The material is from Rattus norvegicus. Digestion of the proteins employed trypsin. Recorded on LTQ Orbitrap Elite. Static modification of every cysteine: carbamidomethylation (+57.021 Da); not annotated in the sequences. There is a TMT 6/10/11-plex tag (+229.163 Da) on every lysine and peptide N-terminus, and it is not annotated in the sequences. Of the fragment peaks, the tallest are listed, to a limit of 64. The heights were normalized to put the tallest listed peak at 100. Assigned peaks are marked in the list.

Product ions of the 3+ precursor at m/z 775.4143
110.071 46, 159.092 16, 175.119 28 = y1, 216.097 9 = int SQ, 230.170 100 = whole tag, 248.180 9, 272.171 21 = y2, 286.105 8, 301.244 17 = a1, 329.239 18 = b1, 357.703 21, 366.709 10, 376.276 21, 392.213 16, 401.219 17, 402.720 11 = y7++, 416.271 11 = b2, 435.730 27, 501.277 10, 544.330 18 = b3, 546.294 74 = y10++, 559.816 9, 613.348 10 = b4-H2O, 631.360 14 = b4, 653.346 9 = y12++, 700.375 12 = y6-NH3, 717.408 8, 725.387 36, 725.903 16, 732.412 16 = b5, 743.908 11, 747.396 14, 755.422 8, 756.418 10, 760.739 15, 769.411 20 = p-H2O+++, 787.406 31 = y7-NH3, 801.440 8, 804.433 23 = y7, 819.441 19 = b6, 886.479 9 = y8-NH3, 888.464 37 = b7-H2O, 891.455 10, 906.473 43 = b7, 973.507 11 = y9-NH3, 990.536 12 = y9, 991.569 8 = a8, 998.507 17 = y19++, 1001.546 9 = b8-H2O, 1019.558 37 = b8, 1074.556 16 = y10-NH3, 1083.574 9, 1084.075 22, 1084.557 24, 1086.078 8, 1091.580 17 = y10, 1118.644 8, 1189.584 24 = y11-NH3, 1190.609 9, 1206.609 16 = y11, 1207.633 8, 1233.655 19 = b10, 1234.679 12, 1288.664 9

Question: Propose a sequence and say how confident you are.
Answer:
  VSQSTSSLVDTSVSTTSRPR (99%)

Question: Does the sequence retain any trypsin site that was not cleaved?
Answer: No, none.

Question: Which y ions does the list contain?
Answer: y1, y2, y7, y9, y10, y11, y12 and y19.

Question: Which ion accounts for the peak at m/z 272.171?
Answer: Assignment for m/z 272.171: y2, i.e. the last 2 residues (PR), charge 1+.

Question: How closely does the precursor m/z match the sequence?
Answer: Using the theoretical m/z of 775.4134, one obtains an error of +1.2 ppm.